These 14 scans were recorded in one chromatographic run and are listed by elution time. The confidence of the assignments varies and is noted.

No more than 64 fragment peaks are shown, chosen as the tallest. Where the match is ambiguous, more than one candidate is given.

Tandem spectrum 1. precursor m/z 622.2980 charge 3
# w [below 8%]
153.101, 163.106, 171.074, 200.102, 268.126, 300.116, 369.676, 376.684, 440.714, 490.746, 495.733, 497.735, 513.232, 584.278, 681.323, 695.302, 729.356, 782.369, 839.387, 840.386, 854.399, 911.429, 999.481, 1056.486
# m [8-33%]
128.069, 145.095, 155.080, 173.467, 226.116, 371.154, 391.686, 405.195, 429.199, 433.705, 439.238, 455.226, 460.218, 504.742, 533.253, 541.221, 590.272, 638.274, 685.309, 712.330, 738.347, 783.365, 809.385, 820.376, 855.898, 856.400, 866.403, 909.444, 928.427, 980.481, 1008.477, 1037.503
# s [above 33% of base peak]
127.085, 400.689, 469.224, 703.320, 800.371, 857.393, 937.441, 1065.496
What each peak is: a2 at 127.09, b2 at 155.08, internal P[+15.9949]G at 171.07, internal AGA at 200.10, b3 at 226.12, internal GPP[+15.9949] at 268.13, internal P[+15.9949]GE at 300.12, b8++ at 369.68, internal P[+15.9949]GEA at 371.15, y8-H2O++ at 391.69, y8++ at 400.69, b9++ at 405.20, y9++ at 429.20, b10++ at 433.71, b5 at 439.24, b11-H2O++ at 460.22, b11++ at 469.22, b12-H2O++ at 495.73, b12++ at 504.74, y5 at 533.25, y6 at 590.27, y7-H2O at 685.31, y7 at 703.32, b8 at 738.35, y8 at 800.37, b9 at 809.39, y18++ at 820.38, y9-H2O at 839.39, y19++ at 855.90, y19++ M+1 at 856.40, y9 at 857.39, b10 at 866.40, a11 at 909.44, y10 at 928.43, b11 at 937.44, a12 at 980.48, b12 at 1008.48, a13 at 1037.50, y12 at 1056.49, b13 at 1065.50
Interpretation: GPAGRP[+15.9949]GEAGAAGPP[+15.9949]GP[+15.9949]SGEK
Posterior probability: 70%
Runners-up: nothing close

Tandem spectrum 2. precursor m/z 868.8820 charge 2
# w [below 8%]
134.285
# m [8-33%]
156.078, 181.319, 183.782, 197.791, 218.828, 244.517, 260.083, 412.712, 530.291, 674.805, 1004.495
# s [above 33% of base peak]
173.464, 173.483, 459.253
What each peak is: b3 at 260.08, y5 at 459.25, y6 at 530.29, y15++ at 674.81, y12 at 1004.50
Interpretation: SGDAGPSC[+57.0215]SSSAAAAPGSAK as its M+1 isotope
Posterior probability: 90%
Runners-up: nothing close
Theoretical neutral mass: 1734.7479 Da

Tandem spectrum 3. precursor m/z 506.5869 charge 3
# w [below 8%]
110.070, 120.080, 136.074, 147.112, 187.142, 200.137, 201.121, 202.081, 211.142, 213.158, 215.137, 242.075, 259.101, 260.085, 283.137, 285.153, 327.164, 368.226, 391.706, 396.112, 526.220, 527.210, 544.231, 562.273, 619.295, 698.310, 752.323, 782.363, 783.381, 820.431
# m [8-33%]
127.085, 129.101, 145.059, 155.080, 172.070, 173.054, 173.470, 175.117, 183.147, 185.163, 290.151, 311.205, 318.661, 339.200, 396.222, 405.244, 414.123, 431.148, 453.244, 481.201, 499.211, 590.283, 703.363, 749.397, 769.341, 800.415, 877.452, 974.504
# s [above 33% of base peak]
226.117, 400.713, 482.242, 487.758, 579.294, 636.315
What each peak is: immonium H at 110.07, internal PG-CO at 127.09, a2 at 145.06, internal PG at 155.08, internal NG at 172.07, b2 at 173.05, y1 at 175.12, internal IP-CO at 183.15, internal SN at 202.08, internal IP at 211.14, internal PGA at 226.12, b3-H2O at 242.08, internal GSN at 259.10, b3 at 260.09, internal NGI at 285.15, y5++ at 290.15, y6++ at 318.66, internal IPGA at 339.20, internal PGAIG at 396.22, b5-NH3 at 414.12, b5 at 431.15, y4 at 482.24, y10++ at 487.76, b6-H2O at 526.22, b6 at 544.23, y5-NH3 at 562.27, y5 at 579.29, y6-NH3 at 619.30, y6 at 636.32, b8 at 698.31, y7 at 749.40, b9 at 769.34, y8 at 820.43, y9 at 877.45, y10 at 974.50
Interpretation: DGSNGIPGAIGPP[+15.9949]GHR
Posterior probability: 70%
Runners-up: nothing close

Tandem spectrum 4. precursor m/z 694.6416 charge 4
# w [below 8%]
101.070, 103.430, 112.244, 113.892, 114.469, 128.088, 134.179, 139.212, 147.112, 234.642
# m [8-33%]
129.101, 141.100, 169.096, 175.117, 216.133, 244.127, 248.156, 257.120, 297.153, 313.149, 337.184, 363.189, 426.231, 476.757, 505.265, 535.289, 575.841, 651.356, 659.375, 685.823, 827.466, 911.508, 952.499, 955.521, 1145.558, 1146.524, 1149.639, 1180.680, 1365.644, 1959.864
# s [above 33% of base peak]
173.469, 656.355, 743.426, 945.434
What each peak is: immonium Q at 101.07, b2++ at 129.10, y1 at 147.11, y2 at 248.16, internal PAQ at 297.15, internal PAPA at 337.18, y3 at 363.19, y9++ at 476.76, y6 at 656.36, b14++ at 659.38, b16++ at 743.43, b18++ at 827.47, b20++ at 911.51, y9 at 952.50
Interpretation: KKPPPPPAPAPAPAPAPAPAPAQPPVDTK as its M+2 isotope
Posterior probability: 90%
Runners-up: nothing close
Theoretical neutral mass: 2772.5327 Da

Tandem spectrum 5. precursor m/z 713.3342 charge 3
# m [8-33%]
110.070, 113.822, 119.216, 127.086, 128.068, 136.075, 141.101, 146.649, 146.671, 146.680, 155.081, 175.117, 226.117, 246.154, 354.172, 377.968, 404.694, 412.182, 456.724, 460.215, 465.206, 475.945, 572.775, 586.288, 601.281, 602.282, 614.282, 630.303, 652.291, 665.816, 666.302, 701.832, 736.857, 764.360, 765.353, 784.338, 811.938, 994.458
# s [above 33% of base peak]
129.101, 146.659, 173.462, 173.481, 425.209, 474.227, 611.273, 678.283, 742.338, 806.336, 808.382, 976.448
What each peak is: y1 at 175.12, internal PGA at 226.12, internal PGAAG at 354.17, b5 at 412.18, internal PGAAGA at 425.21, y8++ at 460.22, b6-H2O at 465.21, y4 at 474.23, y11++ at 572.78, y12++ at 601.28, b8 at 611.27, y6-CH4SO at 614.28, y6 at 678.28, y7-CH4SO at 742.34, y16++ at 764.36, y7 at 806.34, y9 at 976.45, b13 at 994.46
Interpretation: GEPGAAGAP[+15.9949]GGVGPAGLQGM[+15.9949]P[+15.9949]GER
Posterior probability: 35%
Runners-up: nothing close

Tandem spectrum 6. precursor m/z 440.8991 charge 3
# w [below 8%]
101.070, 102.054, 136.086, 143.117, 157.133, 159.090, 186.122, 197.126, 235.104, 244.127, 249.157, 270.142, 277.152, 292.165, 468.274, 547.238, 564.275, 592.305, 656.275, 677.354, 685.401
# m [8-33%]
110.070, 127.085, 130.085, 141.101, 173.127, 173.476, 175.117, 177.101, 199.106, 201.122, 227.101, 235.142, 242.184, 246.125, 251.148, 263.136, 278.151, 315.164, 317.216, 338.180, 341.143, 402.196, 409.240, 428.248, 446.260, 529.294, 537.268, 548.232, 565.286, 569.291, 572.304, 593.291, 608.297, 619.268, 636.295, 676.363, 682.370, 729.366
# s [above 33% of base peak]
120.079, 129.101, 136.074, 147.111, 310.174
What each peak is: immonium E at 102.05, y1-H2O at 129.10, y1-NH3 at 130.09, immonium Y at 136.07, y1 at 147.11, b1 at 186.12, y2-H2O at 292.17, y2 at 310.17, b2 at 315.16, b3 at 402.20, y3 at 409.24, b4-NH3 at 548.23, y4 at 572.30, a5 at 608.30, b5-NH3 at 619.27, b5 at 636.30
Interpretation: [+57.0215]-KESYAIYVYK
Posterior probability: 70%
Runners-up: nothing close

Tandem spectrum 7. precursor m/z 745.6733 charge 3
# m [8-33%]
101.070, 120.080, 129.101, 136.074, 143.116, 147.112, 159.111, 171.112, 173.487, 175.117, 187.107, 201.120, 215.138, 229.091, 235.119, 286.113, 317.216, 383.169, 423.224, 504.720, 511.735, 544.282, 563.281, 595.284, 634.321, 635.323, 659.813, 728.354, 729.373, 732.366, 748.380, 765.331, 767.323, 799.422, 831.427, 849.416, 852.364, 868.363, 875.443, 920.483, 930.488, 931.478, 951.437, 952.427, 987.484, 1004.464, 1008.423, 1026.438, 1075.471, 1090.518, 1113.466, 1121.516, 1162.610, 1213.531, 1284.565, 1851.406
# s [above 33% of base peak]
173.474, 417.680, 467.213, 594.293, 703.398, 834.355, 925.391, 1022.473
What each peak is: immonium Q at 101.07, immonium F at 120.08, y1-H2O at 129.10, y1 at 147.11, b2 at 235.12, b6++ at 383.17, b7-H2O++ at 417.68, y3 at 423.22, b8-H2O++ at 467.21, y10-H2O++ at 504.72, b9++ at 511.74, b6 at 765.33, y7 at 767.32, b7-H2O at 834.36, b7 at 852.36, y8 at 868.36, y9 at 925.39, b8 at 951.44, b9-H2O at 1004.46, y10-H2O at 1008.42, b9 at 1022.47, y10 at 1026.44, y11 at 1113.47
Interpretation: HPEC[+57.0215]LQSVAVSTGTGDGDFEK as its M+1 isotope
Posterior probability: 99%
Runners-up: nothing close
Theoretical neutral mass: 2232.9957 Da
Source protein: GMP reductase (GMPR, A0A498MKE8)
Protein's organism: Labeo rohita

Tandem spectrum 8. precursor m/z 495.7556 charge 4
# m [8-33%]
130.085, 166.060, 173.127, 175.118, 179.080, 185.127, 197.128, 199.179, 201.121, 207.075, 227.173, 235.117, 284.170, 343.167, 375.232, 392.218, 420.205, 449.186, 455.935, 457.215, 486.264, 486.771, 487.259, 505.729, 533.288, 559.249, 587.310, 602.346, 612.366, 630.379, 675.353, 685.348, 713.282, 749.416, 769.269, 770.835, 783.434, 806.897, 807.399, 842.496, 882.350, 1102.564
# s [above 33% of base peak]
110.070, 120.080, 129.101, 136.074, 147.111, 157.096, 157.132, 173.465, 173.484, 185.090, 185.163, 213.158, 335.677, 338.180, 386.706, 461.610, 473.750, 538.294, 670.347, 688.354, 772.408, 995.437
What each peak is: immonium H at 110.07, immonium Y at 136.07, y1 at 175.12, a2 at 185.16, b2 at 213.16, y5++ at 338.18, y3 at 375.23, y6++ at 386.71, y4 at 538.29, y5 at 675.35, y13++ at 770.84, y6 at 772.41
Interpretation: LVLLNDEHTGDPHYLSR as its M+1 isotope
Posterior probability: 90%
Runners-up: nothing close
Theoretical neutral mass: 1977.9908 Da
Source protein: Uncharacterized protein (H4Q32_021151, A0ABQ8M2F0)
Protein's organism: Labeo rohita

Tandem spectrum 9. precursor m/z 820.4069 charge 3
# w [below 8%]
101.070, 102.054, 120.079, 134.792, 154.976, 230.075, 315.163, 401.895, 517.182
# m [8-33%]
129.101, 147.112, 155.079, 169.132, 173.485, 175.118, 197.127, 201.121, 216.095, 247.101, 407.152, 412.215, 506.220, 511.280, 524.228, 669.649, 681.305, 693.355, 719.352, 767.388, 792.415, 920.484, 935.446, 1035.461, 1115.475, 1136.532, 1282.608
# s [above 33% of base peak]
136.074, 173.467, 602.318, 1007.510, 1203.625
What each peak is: immonium Q at 101.07, y1-H2O at 129.10, immonium Y at 136.07, y1 at 147.11, internal VP-CO at 169.13, internal VP at 197.13, internal SI at 201.12, internal SQ at 216.10, internal VSQ at 315.16, b4-H2O at 407.15, internal PVSQ at 412.22, b5-H2O at 506.22, internal PVSQV at 511.28, b5 at 524.23, y11++ at 602.32, y6 at 693.36, y7 at 792.42, y8 at 920.48, y9 at 1007.51, y11 at 1203.63
Interpretation: SSYSVRSSSSQ[+0.9840]VPVSQVSQMSIK
Posterior probability: 85%
Runners-up: nothing close
Theoretical neutral mass: 2458.2010 Da
Mass error: -0.9 ppm
Source protein: Type I cytoskeletal 18 (ROHU_030168, A0A498L7I0)
Protein's organism: Labeo rohita

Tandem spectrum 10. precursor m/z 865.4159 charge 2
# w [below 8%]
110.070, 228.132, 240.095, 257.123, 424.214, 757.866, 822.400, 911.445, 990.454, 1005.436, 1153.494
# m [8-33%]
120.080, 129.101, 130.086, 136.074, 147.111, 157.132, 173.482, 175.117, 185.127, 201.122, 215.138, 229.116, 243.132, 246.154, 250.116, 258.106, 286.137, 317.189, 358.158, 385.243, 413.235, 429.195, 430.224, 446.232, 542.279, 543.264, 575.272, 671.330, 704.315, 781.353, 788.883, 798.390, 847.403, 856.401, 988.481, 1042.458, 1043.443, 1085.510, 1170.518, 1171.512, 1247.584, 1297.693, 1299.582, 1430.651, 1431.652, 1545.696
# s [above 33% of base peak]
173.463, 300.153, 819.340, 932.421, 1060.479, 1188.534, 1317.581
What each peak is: a2 at 157.13, y1 at 175.12, b2 at 185.13, internal DL-CO at 201.12, internal LE-CO at 215.14, internal DL at 229.12, internal EQ-H2O at 240.10, internal LE at 243.13, y2 at 246.15, internal QQ at 257.12, internal EQ at 258.11, b3 at 300.15, y3 at 317.19, internal DLE at 358.16, a4 at 385.24, b4 at 413.24, internal ADLE at 429.20, y4 at 446.23, b5 at 542.28, y5 at 575.27, y6 at 704.32, b7 at 798.39, y7 at 819.34, p-H2O++ at 856.40, y8 at 932.42, y9 at 1060.48, y10-H2O at 1170.52, y10-NH3 at 1171.51, y10 at 1188.53, y11 at 1317.58, y12 at 1430.65, y12 M+1 at 1431.65, y13 at 1545.70
Interpretation: IADLEQQLDEEEAAR
Posterior probability: 99%
Runners-up: nothing close
Theoretical neutral mass: 1728.8166 Da
Mass error: +0.4 ppm

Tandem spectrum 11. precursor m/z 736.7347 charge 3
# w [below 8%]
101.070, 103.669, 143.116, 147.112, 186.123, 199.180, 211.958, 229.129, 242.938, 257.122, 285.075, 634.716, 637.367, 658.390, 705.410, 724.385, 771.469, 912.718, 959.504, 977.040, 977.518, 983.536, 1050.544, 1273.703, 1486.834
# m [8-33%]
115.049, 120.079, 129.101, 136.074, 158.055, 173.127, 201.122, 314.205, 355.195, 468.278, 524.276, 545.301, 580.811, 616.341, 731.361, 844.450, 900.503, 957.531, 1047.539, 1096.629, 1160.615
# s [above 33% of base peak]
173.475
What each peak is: immonium Q at 101.07, y1-H2O at 129.10, y1 at 147.11, b1 at 158.06, a2 at 229.13, b2 at 257.12, y5 at 616.34, b6 at 724.39, y6 at 731.36, y7 at 844.45, y8 at 957.53
Interpretation: [+43.0058]-NVPEKIPLDTTLLDLQNNK
Posterior probability: 40%
Runners-up: nothing close

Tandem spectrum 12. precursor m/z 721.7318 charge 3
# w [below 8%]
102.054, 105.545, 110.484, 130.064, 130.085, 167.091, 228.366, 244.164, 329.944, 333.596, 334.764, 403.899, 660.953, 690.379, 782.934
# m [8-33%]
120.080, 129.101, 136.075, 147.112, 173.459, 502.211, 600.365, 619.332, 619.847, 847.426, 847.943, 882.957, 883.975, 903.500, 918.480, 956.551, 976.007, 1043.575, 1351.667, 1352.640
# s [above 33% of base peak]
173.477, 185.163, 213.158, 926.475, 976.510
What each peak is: immonium E at 102.05, y1-H2O at 129.10, y1-NH3 at 130.09, y1 at 147.11, a2 at 185.16, b2 at 213.16, y6 at 600.37, y11++ at 619.33, y16++ at 882.96, y17++ at 926.48, y9 at 956.55, y18++ at 976.01, y18++ M+1 at 976.51, y10 at 1043.58
Interpretation: VLVSAEDVLH[+57.0215]SWAVPSLGVK
Posterior probability: 40%
Runners-up: nothing close

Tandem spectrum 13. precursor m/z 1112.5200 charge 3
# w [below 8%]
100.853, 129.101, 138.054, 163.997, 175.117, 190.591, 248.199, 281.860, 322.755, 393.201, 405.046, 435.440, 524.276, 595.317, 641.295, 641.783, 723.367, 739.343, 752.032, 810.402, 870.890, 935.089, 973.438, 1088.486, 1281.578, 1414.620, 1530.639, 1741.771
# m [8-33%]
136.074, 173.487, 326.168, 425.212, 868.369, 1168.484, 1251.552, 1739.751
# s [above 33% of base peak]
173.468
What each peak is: immonium Y at 136.07, y1 at 175.12, internal PLD at 326.17, y3 at 425.21, y4 at 524.28, y5 at 595.32, y6 at 723.37, b7 at 739.34, y7 at 810.40, b8 at 868.37, y9 at 1088.49, b11 at 1168.48, y10 at 1251.55, b12 at 1281.58, y11 at 1414.62, y14 at 1739.75
Interpretation: C[+57.0215]PSPPSIEN[+0.9840]GQLVDVPLDYYDYSQAVSYR as its M+2 isotope
Posterior probability: 85%
Runners-up: nothing close
Theoretical neutral mass: 3332.5183 Da

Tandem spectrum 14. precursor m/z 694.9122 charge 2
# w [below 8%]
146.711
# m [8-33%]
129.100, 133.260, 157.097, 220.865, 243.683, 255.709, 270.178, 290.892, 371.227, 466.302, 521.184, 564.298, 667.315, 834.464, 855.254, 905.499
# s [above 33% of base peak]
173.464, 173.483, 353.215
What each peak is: a1 at 129.10, b1 at 157.10, b2 at 270.18, b3-H2O at 353.22, b3 at 371.23, b4-H2O at 466.30, y8 at 834.46, y9 at 905.50
Interpretation: [+43.0058]-IITLAGPTTAIFK
Posterior probability: 40%
Runners-up: nothing close

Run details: Sample species: Labeo rohita. Sample details: material: intestine tissue; treatment: vehicle (PBS injection); time: 48 hours post infection. Digest: trypsin. Instrument = Orbitrap Fusion; fragmentation = HCD.